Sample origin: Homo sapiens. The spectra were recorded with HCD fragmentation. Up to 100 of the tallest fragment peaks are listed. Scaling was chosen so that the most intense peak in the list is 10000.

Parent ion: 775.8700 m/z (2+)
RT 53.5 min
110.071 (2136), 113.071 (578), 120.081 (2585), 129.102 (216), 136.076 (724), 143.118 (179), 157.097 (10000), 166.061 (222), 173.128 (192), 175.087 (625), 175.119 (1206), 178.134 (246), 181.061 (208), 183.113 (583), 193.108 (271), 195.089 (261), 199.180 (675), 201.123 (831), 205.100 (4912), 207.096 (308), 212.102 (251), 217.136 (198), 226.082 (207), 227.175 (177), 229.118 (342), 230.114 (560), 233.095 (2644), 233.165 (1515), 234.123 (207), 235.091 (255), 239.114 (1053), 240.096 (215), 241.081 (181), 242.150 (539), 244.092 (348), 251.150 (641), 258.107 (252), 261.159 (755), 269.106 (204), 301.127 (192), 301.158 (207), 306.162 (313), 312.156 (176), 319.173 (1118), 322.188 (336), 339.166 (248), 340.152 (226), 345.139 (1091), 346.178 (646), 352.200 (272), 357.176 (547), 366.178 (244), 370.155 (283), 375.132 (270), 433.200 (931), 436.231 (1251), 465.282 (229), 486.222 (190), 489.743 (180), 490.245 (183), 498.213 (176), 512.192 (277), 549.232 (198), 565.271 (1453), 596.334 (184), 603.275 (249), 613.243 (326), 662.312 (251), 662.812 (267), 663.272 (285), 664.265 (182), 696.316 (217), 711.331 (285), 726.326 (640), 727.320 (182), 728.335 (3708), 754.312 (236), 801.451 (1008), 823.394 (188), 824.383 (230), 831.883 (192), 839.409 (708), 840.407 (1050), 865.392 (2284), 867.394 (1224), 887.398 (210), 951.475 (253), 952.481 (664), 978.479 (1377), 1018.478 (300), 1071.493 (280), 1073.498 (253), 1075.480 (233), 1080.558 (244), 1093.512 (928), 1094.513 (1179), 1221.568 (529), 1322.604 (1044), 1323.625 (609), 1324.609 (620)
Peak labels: 728.335 is y5; 120.081 is imm. F; 865.392 is y6; 110.071 is imm. H; 565.271 is y4; 978.479 is y7; 436.231 is y3; 175.119 is y1; 1094.513 is y8 13C; 345.139 is TQD internal; 1322.604 is y10; 433.200 is y6++; 1093.512 is y8; 201.123 is a2; 136.076 is imm. Y; 357.176 is QDL internal; 1221.568 is y9; 229.118 is b2; 322.188 is y2; 366.178 is DLH internal; 1075.480 is y8-H2O; 823.394 is b7; 490.245 is y7++ 13C; 489.743 is y7++; 312.156 is b3-H2O
Match: EVTQDLHYENFR
Confidence: fairly confident
Monoisotopic mass: 1549.7161 Da
Error: +6.0 ppm
Species: Homo sapiens
Neutral mass: 1549.725 Da